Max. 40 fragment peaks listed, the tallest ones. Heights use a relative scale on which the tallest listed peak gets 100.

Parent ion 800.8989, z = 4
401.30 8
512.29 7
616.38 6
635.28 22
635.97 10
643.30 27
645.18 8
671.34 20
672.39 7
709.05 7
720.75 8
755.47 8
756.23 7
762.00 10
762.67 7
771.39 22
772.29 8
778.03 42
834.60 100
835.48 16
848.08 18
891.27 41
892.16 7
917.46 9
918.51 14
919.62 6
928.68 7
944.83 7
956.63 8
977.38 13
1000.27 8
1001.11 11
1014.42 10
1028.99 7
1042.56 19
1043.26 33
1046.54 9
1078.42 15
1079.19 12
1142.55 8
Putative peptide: AEAEELQFQAGDMILDVAGYSLHSLSHLR (confidence 99%)
Modifications: none | Chemical formula: C140H218N38O46S | Theoretical neutral mass: 3199.5608 Da | Precursor error: +1.8 ppm | Explained intensity: 62% | Cleavages seen: 14 of 28 | Species: Trypanosoma brucei
Ion assignments:
| m/z | ion |
|---|---|
| 401.30 | b4 |
| 643.30 | b6 |
| 720.75 | y13++ |
| 762.00 | y21+++ |
| 771.39 | b7 |
| 772.29 | b7 isotope |
| 778.03 | y14++ |
| 834.60 | y15++ |
| 891.27 | y16++ |
| 918.51 | b8 |
| 919.62 | b8 isotope |
| 956.63 | y17++ |
| 977.38 | y26+++ |
| 1001.11 | y27+++ |
| 1014.42 | y18++ |
| 1042.56 | y19++ |
| 1046.54 | b9 |
| 1078.42 | y20++ |
| 1142.55 | y21++ |

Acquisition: The sample is from Trypanosoma brucei brucei TREU927. Sample details: strain: TREU927; material: affinity-purified mitoribosomal small subunit assembly intermediate. The digestion used trypsin. Instrument: LTQ Orbitrap Elite. Fragment tolerance: 0.5 m/z.